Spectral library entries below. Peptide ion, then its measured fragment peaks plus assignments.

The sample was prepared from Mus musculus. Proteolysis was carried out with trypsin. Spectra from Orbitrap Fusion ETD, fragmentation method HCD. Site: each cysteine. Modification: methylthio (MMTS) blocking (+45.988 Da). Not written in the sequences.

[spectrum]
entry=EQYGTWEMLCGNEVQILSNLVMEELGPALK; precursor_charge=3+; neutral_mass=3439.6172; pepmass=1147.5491
136.075|14 "imm(Y)",
147.112|13 "y_1",
173.576|63,
175.118|13,
226.119|11 "internal-GPA",
228.134|15 "internal-VQ",
240.097|11 "b_2-H2O",
258.108|21 "b_2",
260.197|20 "y_2",
315.166|12 "internal-LSN",
428.288|85 "y_4",
450.111|14 "internal-CGNE",
460.181|11 "b_4-H2O",
485.234|12,
485.309|89 "y_5",
543.221|15,
558.279|13,
561.233|23 "b_5-H2O",
565.408|18,
567.291|27,
579.243|11 "b_5",
598.394|30 "y_6",
677.236|14,
694.452|12,
696.335|40,
727.437|29 "y_7",
729.303|26,
747.312|14 "b_6-H2O",
765.321|16 "b_6",
790.325|18,
795.404|22,
807.533|12,
856.478|39 "y_8",
876.359|18 "b_7-H2O",
894.369|19 "b_7",
896.449|72,
922.565|25,
985.425|15,
987.523|100 "y_9",
995.519|46,
1007.406|17,
1008.397|14,
1021.632|92,
1025.606|11,
1068.569|13 "y_10-H2O",
1086.589|98 "y_10",
1106.555|15,
1120.487|22 "b_9-H2O",
1123.578|97,
1138.503|25,
1199.657|23,
1217.580|13,
1222.650|32,
1313.712|27 "y_12",
1323.693|78,
1377.803|12,
1383.727|11 "y_13-NH3",
1400.750|68 "y_13",
1436.778|40,
1513.833|36 "y_14",
1565.833|13,
1587.594|11 "b_13",
1626.918|14 "y_15",
1755.988|12
Confidence in the match: 99%

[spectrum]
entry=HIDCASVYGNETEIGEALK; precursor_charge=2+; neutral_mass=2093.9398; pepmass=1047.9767
129.102|18 "y_1-H2O",
136.075|17 "imm(Y)",
147.113|29 "y_1",
173.571|26,
175.119|22,
199.180|18,
223.155|97 "a_2",
227.175|21,
243.135|16 "internal-EI",
251.150|78 "b_2",
258.109|13 "internal-GEA",
260.196|17 "y_2",
317.219|27,
331.236|18 "y_3",
348.166|20 "b_3-H2O",
356.218|43,
366.178|26 "b_3",
455.288|24,
469.303|43,
480.283|100,
515.175|15 "b_4",
517.298|43 "y_5",
525.305|25,
543.315|24,
545.254|14,
568.370|24,
579.352|26,
586.213|34 "b_5",
630.380|30 "y_6",
638.388|14,
655.235|20 "b_6-H2O",
658.339|14,
672.358|15,
673.245|28 "b_6",
675.372|13,
692.432|18,
731.428|15,
744.322|14 "a_7",
754.304|38 "b_7-H2O",
772.318|43 "b_7",
788.457|43,
860.467|20 "y_8",
935.383|34 "b_8",
967.503|14,
968.471|13,
983.531|67,
1019.577|19,
1029.536|27,
1030.525|32,
1038.513|16,
1038.999|30,
1112.564|55,
1160.580|52 "y_11",
1235.496|15 "b_11",
1265.601|15,
1312.681|26,
1323.650|75 "y_12",
1422.708|22 "y_13",
1465.589|19 "b_13",
1509.746|36 "y_14",
1526.768|17,
1578.665|13 "b_14",
1580.772|16 "y_15",
1844.812|42 "y_17"
Confidence in the match: 99%

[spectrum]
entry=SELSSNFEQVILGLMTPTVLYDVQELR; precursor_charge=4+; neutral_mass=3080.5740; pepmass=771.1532
120.080|53 "imm(F)",
129.102|16,
136.075|44 "imm(Y)",
159.091|11,
171.113|15 "internal-LG",
173.128|16 "internal-LS-CO",
173.567|53,
173.586|100,
175.118|26 "y_1",
181.098|12 "internal-TP-H2O",
185.165|18 "internal-VI-CO",
189.087|13 "a_2",
199.108|11 "internal-TP",
200.139|14,
201.123|20 "internal-LS",
213.160|12 "internal-VI",
217.081|24 "b_2",
233.095|9 "internal-MT",
242.152|10,
243.134|10 "internal-EL",
249.160|10,
284.196|17 "internal-ILG",
288.122|10,
288.205|13 "y_2",
342.201|9,
417.247|11 "y_3",
545.303|21 "y_4",
644.371|45 "y_5",
658.334|15,
666.862|12 "y_11^2",
670.352|12,
682.356|9,
688.323|10,
733.363|11,
753.378|24,
759.404|52 "y_6",
765.353|12 "b_7",
766.369|12,
777.422|10,
790.383|12,
793.354|11,
806.352|11,
809.428|11,
839.416|9,
890.494|10,
905.446|13 "y_7-NH3",
915.480|10 "y_16-H2O^2",
922.466|80 "y_7",
924.449|31,
925.483|11,
1001.517|11,
1018.533|11 "y_8-NH3",
1022.454|26 "b_9",
1035.547|62 "y_8",
1037.036|12,
1104.500|10 "b_10-NH3",
1121.518|29 "b_10",
1130.556|10,
1131.559|12,
1134.600|13 "y_9",
1135.624|13,
1234.589|11 "b_11",
1235.639|19 "y_10",
1332.720|64 "y_11"
Confidence in the match: 99%

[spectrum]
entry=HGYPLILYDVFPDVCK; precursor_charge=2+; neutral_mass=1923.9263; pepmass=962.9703
120.080|61 "imm(F)",
129.102|27 "y_1-H2O",
136.075|22 "imm(Y)",
147.113|28 "y_1",
159.091|27,
173.578|72,
175.086|17,
175.119|20,
195.087|80 "b_2",
200.139|31,
211.144|19 "internal-PL",
213.087|28 "internal-PD",
215.139|19,
228.134|33,
233.165|27,
243.134|16,
244.166|34,
249.124|18,
296.109|24 "y_2",
306.160|22,
312.156|19 "internal-PDV",
324.229|15 "internal-PLI",
334.155|47,
340.141|93 "b_3-H2O",
358.152|90 "b_3",
395.180|17 "y_3",
568.290|19 "b_5",
607.260|100 "y_5",
653.373|15,
681.372|30 "b_6",
715.399|15 "internal-PLILYD",
754.329|39 "y_6",
775.350|22,
776.353|28,
792.902|43,
794.454|17 "b_7",
849.426|15,
853.399|24 "y_7",
865.433|16,
922.436|18,
923.423|19,
953.958|16 "prec-H2O^2",
968.429|17 "y_8",
978.521|17,
1022.545|26,
1044.489|15,
1072.542|26 "b_9",
1131.490|31 "y_9",
1134.574|20,
1135.580|30,
1162.621|15,
1171.603|25 "b_10",
1172.582|22,
1192.662|20,
1244.581|39 "y_10",
1248.658|19,
1318.680|32 "b_11",
1357.664|18 "y_11",
1376.727|15,
1377.697|16,
1476.761|16,
1477.761|20,
1567.793|53 "y_13",
1584.794|53
Confidence in the match: 99%